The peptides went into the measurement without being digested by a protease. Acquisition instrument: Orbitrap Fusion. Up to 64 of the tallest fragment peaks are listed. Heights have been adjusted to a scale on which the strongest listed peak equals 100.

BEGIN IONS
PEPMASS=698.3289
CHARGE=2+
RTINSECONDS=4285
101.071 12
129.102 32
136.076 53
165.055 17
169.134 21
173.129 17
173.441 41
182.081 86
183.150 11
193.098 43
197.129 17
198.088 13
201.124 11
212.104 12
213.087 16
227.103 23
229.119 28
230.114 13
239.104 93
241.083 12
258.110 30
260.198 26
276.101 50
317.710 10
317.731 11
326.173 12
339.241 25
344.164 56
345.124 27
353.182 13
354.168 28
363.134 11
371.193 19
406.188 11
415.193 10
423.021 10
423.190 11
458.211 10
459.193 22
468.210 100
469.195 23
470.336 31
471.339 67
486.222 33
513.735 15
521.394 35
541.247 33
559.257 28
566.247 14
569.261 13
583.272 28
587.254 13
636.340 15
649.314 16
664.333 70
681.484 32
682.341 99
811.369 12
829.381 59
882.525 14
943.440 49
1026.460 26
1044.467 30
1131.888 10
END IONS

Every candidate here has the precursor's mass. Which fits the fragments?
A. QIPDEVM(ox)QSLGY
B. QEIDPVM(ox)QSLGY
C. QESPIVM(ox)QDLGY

B, QEIDPVM(ox)QSLGY.

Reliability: near certain
Peak identities: b4-H2O+ = 468.210, b6+ = 682.341, y2+ = 239.104, y1+ = 182.081, b6-H2O+ = 664.333, b7+ = 829.381, int. PVM(ox) = 344.164, Y immonium = 136.076, int. M(ox)Q = 276.101, b4+ = 486.222, b9+ = 1044.467, b2+ = 258.110, b3-NH3+ = 354.168, int. PVM(ox)QS = 559.257, int. ID = 229.119, b5+ = 583.272, int. M(ox)QS-H2O = 345.124, b9-H2O+ = 1026.460, b4-NH3+ = 469.195, int. DPVM(ox) = 459.193, int. PV-CO = 169.134, b3+ = 371.193, int. SL-CO = 173.129, int. PV = 197.129, int. DP = 213.087, b5-NH3+ = 566.247, a2+ = 230.114, b3-H2O+ = 353.182, b2-NH3+ = 241.083, b7-H2O+ = 811.369, int. IDP = 326.173, a1+ = 101.071, int. SL = 201.124, int. M(ox)QS = 363.134